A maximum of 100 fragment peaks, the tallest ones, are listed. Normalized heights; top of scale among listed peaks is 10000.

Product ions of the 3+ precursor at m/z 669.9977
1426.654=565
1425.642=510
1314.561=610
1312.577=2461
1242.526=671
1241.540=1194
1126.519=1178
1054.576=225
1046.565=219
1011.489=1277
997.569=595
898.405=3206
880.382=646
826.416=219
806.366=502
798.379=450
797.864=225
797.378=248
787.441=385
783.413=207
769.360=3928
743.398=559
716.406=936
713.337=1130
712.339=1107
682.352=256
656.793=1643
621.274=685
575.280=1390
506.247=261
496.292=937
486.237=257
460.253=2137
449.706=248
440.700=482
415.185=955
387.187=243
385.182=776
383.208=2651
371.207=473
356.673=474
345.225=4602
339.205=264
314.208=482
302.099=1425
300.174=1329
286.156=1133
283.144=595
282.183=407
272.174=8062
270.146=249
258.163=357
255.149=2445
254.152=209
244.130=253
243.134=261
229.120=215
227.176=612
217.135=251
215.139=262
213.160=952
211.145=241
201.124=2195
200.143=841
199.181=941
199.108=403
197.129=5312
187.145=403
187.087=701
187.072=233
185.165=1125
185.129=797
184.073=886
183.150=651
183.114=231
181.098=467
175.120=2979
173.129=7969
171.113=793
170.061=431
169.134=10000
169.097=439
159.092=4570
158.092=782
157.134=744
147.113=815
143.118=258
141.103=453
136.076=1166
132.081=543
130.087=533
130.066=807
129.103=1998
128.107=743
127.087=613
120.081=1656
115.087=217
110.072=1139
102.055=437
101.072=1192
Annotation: 175.120 (y1), 345.225 (y3), 460.253 (y4), 575.280 (y5), 712.339 (y6), 356.673 (y6^2+), 769.360 (y7), 385.182 (y7^2+), 898.405 (y8), 449.706 (y8^2+), 1011.489 (y9), 506.247 (y9^2+), 1126.519 (y10), 1241.540 (y11), 621.274 (y11^2+), 1312.577 (y12), 656.793 (y12^2+), 713.337 (y13^2+), 201.124 (b2), 158.092 (y1-NH3), 440.700 (y8-H2O^2+), 797.378 (y14-H2O^2+), 797.864 (y14-NH3^2+), 183.114 (b2-H2O), 173.129 (a2), 143.118 (internal GI-CO), 157.134 (internal LA-CO), 169.134 (internal VP-CO), 171.113 (internal GI), 185.129 (internal LA), 187.072 (internal AD), 197.129 (internal VP), 215.139 (internal IE-CO), 229.120 (internal DI), 243.134 (internal IE), 258.163 (internal VW-CO), 272.174 (internal WL-CO), 286.156 (internal VW), 300.174 (internal WL), 302.099 (internal ADD), 371.207 (internal WLA), 383.208 (internal PVW), 415.185 (internal LADD), 486.237 (internal WLAD), 496.292 (internal PVWL), 102.055 (imm(E)), 110.072 (imm(H)), 159.092 (imm(W))
Match: TVPVWLADDIEGHDDGIR (99%)
Modified residues: none | Calculated mass: 2006.9698 Da | Precursor error: +0.7 ppm | Matched intensity: 72% | Source protein: Trehalose-phosphatase (NCU05041, Q7RX47) | Taxon: Neurospora crassa | Measured neutral mass: 2006.971 Da | Order not shown by the fragments: T1-V2, P3-W5, G16-I17

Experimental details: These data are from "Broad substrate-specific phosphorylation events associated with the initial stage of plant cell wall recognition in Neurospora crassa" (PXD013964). Source organism: Neurospora crassa. Experimental condition: strain: FGSC 2489; genotype: wild type; medium: Vogel's salts, pre-grown on 2% sucrose; treatment: D-xylose; dose: 2 mM; time: 2 minute. Protease for the digest: trypsin. Data acquired on Q Exactive.